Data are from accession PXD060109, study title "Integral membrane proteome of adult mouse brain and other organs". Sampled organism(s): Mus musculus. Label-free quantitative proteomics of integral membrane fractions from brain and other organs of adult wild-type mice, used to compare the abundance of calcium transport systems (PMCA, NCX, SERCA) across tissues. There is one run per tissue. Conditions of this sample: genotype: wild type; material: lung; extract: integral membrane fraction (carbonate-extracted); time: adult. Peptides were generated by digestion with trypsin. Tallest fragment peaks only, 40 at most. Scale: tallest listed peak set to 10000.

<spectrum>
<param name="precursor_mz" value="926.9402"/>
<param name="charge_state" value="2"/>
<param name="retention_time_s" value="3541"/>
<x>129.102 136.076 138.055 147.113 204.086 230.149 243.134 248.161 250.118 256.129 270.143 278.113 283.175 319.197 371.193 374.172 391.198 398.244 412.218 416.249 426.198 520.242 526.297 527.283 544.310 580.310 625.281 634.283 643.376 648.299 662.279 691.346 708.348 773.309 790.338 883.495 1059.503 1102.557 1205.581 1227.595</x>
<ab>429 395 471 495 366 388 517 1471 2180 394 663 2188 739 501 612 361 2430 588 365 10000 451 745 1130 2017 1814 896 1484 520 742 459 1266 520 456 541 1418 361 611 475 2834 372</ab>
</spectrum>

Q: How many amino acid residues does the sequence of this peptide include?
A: Peptide length = 16 residues.

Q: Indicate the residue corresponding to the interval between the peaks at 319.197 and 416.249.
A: The gap comes to 97.052. The residue that fits is proline (P), residue mass 97.053.

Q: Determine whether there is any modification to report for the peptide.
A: Yes, the peptide carries trioxidation on C10.

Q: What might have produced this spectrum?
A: NYLEQPGKEC[+47.9847]VQPATK, probability 90%

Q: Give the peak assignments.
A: 147.113 = y1 +K; 248.161 = y2 +T; 319.197 = y3 +A; 416.249 = y4 +P; 544.310 = y5 +Q; 643.376 = y6 +V; 1205.581 = y11; 278.113 = b2 +NY; 391.198 = b3 +L; 520.242 = b4 +E; 648.299 = b5 +Q; 1059.503 = b9; 129.102 = y1-18; 230.149 = y2-18; 398.244 = y4-18; 526.297 = y5-18; 527.283 = y5-17; 374.172 = b3-17; 250.118 = a2; 243.134 = internal-LE; 270.143 = internal-PAT; 283.175 = internal-PGK; 371.193 = internal-LEQ; 412.218 = internal-PGKE; 662.279 = internal-PGKEC[+47.9847]V; 136.076 = imm(Y)

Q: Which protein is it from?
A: Sarcoplasmic/endoplasmic reticulum calcium ATPase 2 (Atp2a2, O55143), residues 989 to 1004.